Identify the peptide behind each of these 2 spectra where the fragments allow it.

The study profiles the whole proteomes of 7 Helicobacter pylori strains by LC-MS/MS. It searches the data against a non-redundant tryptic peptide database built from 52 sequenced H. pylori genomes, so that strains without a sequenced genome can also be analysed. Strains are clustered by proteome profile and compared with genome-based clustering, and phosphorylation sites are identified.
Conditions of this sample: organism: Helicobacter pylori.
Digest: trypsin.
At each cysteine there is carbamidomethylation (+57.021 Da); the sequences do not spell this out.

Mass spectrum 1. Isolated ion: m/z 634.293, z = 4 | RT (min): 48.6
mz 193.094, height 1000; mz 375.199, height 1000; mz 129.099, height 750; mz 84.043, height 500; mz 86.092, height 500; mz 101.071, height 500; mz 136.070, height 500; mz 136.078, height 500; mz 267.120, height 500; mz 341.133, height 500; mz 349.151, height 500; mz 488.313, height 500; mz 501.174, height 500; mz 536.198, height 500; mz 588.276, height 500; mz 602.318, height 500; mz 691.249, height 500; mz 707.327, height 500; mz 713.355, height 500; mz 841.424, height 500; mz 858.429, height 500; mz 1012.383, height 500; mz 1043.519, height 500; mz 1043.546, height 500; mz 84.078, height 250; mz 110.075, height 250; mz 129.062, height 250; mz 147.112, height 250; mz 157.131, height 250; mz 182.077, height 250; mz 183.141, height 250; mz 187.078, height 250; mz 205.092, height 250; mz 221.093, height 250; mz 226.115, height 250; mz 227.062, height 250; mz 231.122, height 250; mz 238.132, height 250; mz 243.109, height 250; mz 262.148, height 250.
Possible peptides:
#1 EDDGFYM(+15.99)GVGYQIGGAQQNINNK - 0.60
Precursor neutral mass: 2533.143 Da
Fragment assignments:
ion	m/z
y1 +K	147.11
y3 +NN	375.20
y5 +NI	602.32
y7 +QQ	858.43
y10 +GGA	1043.52
y6-17	713.36
y7-17	841.42
b2-18	227.06
b9-18	1012.38
imm. E-18	84.04
imm. Q	101.07
imm. Y	136.08

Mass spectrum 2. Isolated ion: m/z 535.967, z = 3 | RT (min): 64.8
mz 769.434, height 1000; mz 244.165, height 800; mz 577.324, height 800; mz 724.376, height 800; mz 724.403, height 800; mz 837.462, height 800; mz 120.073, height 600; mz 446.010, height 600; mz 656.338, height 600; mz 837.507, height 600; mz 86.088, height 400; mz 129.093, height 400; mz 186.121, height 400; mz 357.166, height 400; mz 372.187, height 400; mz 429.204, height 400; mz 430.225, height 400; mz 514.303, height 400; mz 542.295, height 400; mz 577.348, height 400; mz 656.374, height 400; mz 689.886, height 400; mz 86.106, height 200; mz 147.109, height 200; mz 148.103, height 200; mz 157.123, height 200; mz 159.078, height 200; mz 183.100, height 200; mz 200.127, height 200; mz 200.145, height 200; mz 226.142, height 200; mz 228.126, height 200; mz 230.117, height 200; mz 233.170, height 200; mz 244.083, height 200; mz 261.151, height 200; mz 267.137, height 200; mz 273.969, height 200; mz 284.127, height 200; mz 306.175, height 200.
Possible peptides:
#1 NLGKN(+0.98)GAILFFWPK - 0.75
Precursor neutral mass: 1604.879 Da
Fragment assignments:
ion	m/z
y2 +PK	244.17
y4 +FW	577.32
y5 +F	724.38
y6 +L	837.46
y12^2+	689.89
b7	656.34
b8 +I	769.43
internal KN(+0.98)GA	372.19